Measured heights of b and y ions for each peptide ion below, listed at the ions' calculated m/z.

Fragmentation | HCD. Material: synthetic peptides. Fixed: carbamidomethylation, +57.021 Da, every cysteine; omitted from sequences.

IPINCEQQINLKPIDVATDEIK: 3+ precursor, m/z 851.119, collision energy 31
147.113 36 y1
211.144 46 b2
260.197 21 y2
324.228 9 b3
389.239 10 y3
438.271 4 b4
504.266 4 y4
550.795 14 y10++
598.302 4 b5
605.314 11 y5
614.843 12 y11++
671.385 6 y12++
676.351 15 y6
727.344 5 b6
728.406 3 y13++
775.420 15 y7
831.456 14 b14++
855.403 11 b7
888.969 7 b15++
890.447 13 y8
913.007 6 y16++
974.022 2 b17++
977.528 6 y17++
983.461 33 b8
1003.531 4 y9
1057.544 11 y18++
1096.546 8 b9
1100.583 100 y10
1114.565 32 y19++
1146.581 2 b20++
1171.107 13 y20++
1210.589 12 b10
1219.633 6 y21++
1228.678 12 y11
1323.673 4 b11
1341.762 2 y12
1451.767 1 b12
1455.805 2 y13
1696.948 2 y15

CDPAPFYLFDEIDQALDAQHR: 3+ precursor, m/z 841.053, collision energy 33
175.119 36 y1
256.140 4 y4++
276.065 100 b2
312.178 23 y2
313.654 3 y5++
370.196 6 y6++
373.118 50 b3
405.714 3 y7++
440.236 20 y3
444.155 29 b4
511.274 88 y4
527.257 3 y9++
626.300 65 y5
648.321 5 y11++
688.276 5 b6
705.834 4 y12++
739.385 54 y6
779.368 8 y13++
810.422 56 y7
835.910 7 y14++
851.339 13 b7
917.442 16 y15++
938.480 55 y8
964.423 6 b8
990.976 8 y16++
1039.503 28 y17++
1053.507 93 y9
1123.547 7 y19++
1166.591 36 y10
1295.634 33 y11
1410.661 44 y12
1557.729 52 y13
1670.813 20 y14
1833.877 7 y15

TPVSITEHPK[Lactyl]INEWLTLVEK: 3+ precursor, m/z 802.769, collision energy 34
147.113 56 y1
199.108 86 b2
276.155 62 y2
298.176 68 b3
375.224 49 y3
385.208 26 b4
488.308 21 y4
498.292 10 b5
589.356 42 y5
702.440 17 y6
759.894 17 b13++
771.432 51 y12++
839.962 18 y13++
865.441 25 b8
888.519 19 y7
955.007 11 y15++
1011.549 15 y16++
1055.065 100 y17++
1104.599 38 y18++
1131.604 29 y9
1244.688 32 y10
1444.805 11 y11
1518.780 13 b13
1541.857 62 y12

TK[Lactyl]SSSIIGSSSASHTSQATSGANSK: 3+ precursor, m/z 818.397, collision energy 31
147.113 6 y1
234.145 1 y2
302.171 32 b2
348.188 2 y3
389.203 5 b3
476.235 4 b4
476.246 4 y5
526.254 7 y11++
563.278 100 y6
664.326 3 y7
673.818 3 y14++
717.334 7 y15++
735.363 5 y8
760.850 9 y16++
804.366 3 y17++
832.877 7 y18++
889.419 9 y19++
945.956 20 b19++
945.961 20 y20++
950.454 2 y10
989.472 8 b20++
989.477 8 y21++
1032.993 7 y22++
1051.501 2 y11
1076.509 44 y23++
1188.560 5 y12
1275.592 1 y13
1346.630 3 y14
1520.694 3 y16

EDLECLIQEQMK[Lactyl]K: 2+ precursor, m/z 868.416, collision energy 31
147.113 57 y1
245.077 100 b2
347.229 60 y2
358.161 61 b3
478.269 44 y3
487.203 25 b4
606.328 34 y4
735.371 64 y5
803.894 4 y12++
863.429 97 y6
976.513 99 y7
1001.461 19 b8
1089.597 67 y8
1130.503 3 b9
1378.671 1 y10

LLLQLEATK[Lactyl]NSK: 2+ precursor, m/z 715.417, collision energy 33
147.113 8 y1
227.175 91 b2
234.145 8 y2
340.259 15 b3
348.188 24 y3
360.698 1 y6++
468.318 14 b4
548.304 22 y4
581.402 4 b5
649.352 31 y5
720.389 48 y6
849.431 75 y7
962.515 100 y8
1090.574 38 y9
1203.658 35 y10
1316.742 3 y11

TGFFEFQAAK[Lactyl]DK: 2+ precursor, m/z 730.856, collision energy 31
147.113 32 y1
159.076 49 b2
262.140 36 y2
306.145 90 b3
440.232 7 y7++
453.213 19 b4
462.256 50 y3
533.293 35 y4
578.288 9 y9++
582.256 12 b5
604.330 69 y5
729.324 10 b6
732.389 33 y6
879.457 100 y7
928.420 1 b8
1008.500 54 y8
1155.568 52 y9
1302.636 2 y10
1314.600 1 b11
1359.658 1 y11

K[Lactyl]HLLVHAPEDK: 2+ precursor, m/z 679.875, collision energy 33
147.113 13 y1
262.140 29 y2
338.182 100 b2
391.182 4 y3
400.742 5 b6++
436.261 4 b7++
451.266 44 b3
488.235 73 y4
549.309 3 b9++
559.272 29 y5
564.350 21 b4
579.817 15 y10++
606.822 10 b10++
663.419 22 b5
696.331 21 y6
795.400 13 y7
800.478 20 b6
871.515 21 b7
908.484 27 y8
1021.568 44 y9
1097.610 5 b9
1158.627 3 y10
1212.637 4 b10

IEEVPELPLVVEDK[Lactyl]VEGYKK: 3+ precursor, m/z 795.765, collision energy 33
147.113 10 y1
243.134 100 b2
275.208 5 y2
372.177 72 b3
471.245 5 b4
495.293 10 y4
624.335 7 y5
683.367 5 y11++
723.404 8 y6
788.435 38 y13++
844.977 12 y14++
923.520 14 y7
958.025 19 y16++
1007.559 4 y17++
1038.547 12 y8
1167.589 24 y9
1266.658 38 y10
1365.726 21 y11
1478.810 6 y12
1575.863 72 y13

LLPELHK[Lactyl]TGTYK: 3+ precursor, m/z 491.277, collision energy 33
147.113 35 y1
227.175 26 b2
310.176 19 y2
411.224 7 y3
453.738 27 y7++
468.245 16 y4
510.280 28 y8++
569.293 37 y5
574.801 13 y9++
623.327 100 y10++
769.409 40 y6
906.468 45 y7
1019.552 29 y8
1148.595 14 y9